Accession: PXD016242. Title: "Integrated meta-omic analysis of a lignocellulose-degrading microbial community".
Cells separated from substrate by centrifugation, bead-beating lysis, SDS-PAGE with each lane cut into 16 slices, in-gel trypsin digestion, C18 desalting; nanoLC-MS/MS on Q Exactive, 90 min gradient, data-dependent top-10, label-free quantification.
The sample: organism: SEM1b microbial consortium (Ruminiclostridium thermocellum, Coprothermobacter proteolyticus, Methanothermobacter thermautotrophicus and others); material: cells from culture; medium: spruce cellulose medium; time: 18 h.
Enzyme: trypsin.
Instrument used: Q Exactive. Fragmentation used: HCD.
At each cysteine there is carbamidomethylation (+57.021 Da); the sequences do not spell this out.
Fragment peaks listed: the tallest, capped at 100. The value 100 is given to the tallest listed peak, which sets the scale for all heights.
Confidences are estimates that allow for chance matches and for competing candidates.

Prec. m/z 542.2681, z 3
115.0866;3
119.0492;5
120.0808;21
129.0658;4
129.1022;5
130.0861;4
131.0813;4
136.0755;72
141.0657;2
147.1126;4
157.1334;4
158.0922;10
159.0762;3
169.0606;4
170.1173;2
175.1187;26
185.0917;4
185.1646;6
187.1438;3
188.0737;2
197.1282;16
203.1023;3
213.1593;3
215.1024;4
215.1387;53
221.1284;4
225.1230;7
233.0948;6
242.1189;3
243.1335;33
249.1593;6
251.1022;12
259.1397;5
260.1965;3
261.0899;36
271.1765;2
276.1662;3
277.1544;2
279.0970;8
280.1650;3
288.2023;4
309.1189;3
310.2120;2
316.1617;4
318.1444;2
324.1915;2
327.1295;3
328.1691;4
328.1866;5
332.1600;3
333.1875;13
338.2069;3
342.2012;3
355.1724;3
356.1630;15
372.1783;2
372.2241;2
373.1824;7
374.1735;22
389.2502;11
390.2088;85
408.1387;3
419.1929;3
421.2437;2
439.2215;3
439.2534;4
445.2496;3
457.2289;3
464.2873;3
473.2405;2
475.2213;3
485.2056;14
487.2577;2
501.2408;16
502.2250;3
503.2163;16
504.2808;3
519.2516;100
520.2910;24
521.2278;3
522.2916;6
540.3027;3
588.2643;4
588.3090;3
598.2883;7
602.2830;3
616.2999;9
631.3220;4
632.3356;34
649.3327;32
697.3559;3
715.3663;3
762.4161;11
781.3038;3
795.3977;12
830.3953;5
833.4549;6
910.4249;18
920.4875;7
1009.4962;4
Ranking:
- EIMELVDYLEGGTR: confident, 99%
Modified residues: none
Theoretical neutral mass: 1623.7814 Da
Explained intensity: 73%
From protein: Uncharacterized protein (Cthe_1101, A3DEF4)
Taxon: Acetivibrio thermocellus
Measured neutral mass: 1623.782 Da
Residues whose order the peaks leave open: E1-I2
Peaks accounted for: 175.1187 (y1), 276.1662 (y2), 333.1875 (y3), 390.2088 (y4), 519.2516 (y5), 632.3356 (y6), 795.3977 (y7), 910.4249 (y8), 1009.4962 (y9), 243.1335 (b2), 374.1735 (b3), 503.2163 (b4), 616.2999 (b5), 715.3663 (b6), 830.3953 (b7), 158.0922 (y1-17), 259.1397 (y2-17), 316.1617 (y3-17), 373.1824 (y4-17), 501.2408 (y5-18), 502.2250 (y5-17), 225.1230 (b2-18), 356.1630 (b3-18), 485.2056 (b4-18), 598.2883 (b5-18), 697.3559 (b6-18), 215.1387 (a2), 475.2213 (a4), 588.3090 (a5), 131.0813 (internal-GT-28), 141.0657 (internal-GT-18), 159.0762 (internal-GT), 185.1646 (internal-LV-28), 213.1593 (internal-LV), 215.1024 (internal-VD), 233.0948 (internal-ME-28), 249.1593 (internal-YL-28), 251.1022 (internal-DY-28), 261.0899 (internal-ME), 277.1544 (internal-YL), 279.0970 (internal-DY), 324.1915 (internal-ELV-18), 328.1866 (internal-LVD), 342.2012 (internal-ELV), 457.2289 (internal-ELVD), 473.2405 (internal-MELV), 487.2577 (internal-IMEL), 136.0755 (immonium Y)